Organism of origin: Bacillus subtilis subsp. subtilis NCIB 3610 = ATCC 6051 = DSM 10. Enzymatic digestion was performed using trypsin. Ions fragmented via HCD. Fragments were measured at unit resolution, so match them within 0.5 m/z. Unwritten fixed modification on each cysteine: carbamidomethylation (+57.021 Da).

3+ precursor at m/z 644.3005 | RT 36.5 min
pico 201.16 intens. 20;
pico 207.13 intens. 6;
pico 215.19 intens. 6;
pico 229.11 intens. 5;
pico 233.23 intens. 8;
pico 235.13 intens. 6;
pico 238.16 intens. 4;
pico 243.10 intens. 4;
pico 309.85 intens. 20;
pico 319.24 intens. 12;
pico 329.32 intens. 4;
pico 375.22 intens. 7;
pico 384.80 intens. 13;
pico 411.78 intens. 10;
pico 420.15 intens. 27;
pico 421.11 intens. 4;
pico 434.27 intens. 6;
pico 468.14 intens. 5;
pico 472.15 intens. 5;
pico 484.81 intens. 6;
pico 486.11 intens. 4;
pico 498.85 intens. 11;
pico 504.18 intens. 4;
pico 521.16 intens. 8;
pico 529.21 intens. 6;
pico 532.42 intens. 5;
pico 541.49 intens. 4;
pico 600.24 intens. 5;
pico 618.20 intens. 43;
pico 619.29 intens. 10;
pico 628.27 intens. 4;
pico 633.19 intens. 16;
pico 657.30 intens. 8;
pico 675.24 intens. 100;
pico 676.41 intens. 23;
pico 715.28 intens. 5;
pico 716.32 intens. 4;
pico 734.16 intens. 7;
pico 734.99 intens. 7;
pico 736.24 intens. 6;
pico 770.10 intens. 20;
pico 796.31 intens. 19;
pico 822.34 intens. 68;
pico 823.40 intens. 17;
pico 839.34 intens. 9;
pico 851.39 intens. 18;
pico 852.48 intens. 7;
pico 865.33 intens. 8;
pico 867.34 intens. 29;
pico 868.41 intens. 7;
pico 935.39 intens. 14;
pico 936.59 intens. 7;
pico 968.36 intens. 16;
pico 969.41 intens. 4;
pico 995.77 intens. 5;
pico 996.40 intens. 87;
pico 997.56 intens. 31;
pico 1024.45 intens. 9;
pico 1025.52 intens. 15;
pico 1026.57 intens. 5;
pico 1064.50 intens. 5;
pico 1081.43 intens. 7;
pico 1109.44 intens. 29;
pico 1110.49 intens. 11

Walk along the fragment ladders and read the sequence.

With a charge of 3+, the precursor at m/z 644.3005 amounts to 1929.880 Da as a neutral molecule.

The y ladder begins at 19.018 (water plus a proton) and is read from the C-terminus:
y? 319.24: +300.22 = possibly H + Y, or N + W (order not shown)
y? 420.15: +100.91 = T
y? 521.16: +101.01 = T
y? 618.20: +97.04 = P
y? 675.24: +57.04 = G
y? 822.34: +147.10 = F
y? 935.39: +113.05 = L/I
y? 1064.50: +129.11 = E
From the final y ion to the full peptide (MH+): 866.39 = residues left unassigned

Take a proton (1.007) as the start and read the b series from the N-terminus:
b? 375.22: +374.21 = residues left unassigned
b? 633.19: +257.97 = tentatively E + E
b? 796.31: +163.12 = Y
b? 867.34: +71.03 = A
b? 996.40: +129.06 = E
b? 1109.44: +113.04 = L/I

These steps get as far as <gap 374.21><gap 257.97>YAELFGPTT<gap 300.22>, leaving the gaps open. L stands for leucine or isoleucine, which have the same mass.

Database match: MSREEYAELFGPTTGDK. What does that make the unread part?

374.21 = MSR (calculated 374.174)
257.97 = EE (calculated 258.085)
300.22 = GDK (calculated 300.143)
Calculated mass 1929.878 Da; observed 1929.880 Da.

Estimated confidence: confident
Assignments:
309.85 y6++
319.24 y3+
375.22 b3+
411.78 y8++
420.15 y4+
421.11 y4+ 13C
434.27 b7++
468.14 y9++
486.11 b4-H2O+
498.85 b8++
521.16 y5+
600.24 y6-H2O+
618.20 y6+
619.29 y6+ 13C
633.19 b5+
675.24 y7+
676.41 y7+ 13C
796.31 b6+
822.34 y8+
823.40 y8+ 13C
839.34 a7+
867.34 b7+
868.41 b7+ 13C
935.39 y9+
996.40 b8+
997.56 b8+ 13C
1064.50 y10+
1109.44 b9+
1110.49 b9+ 13C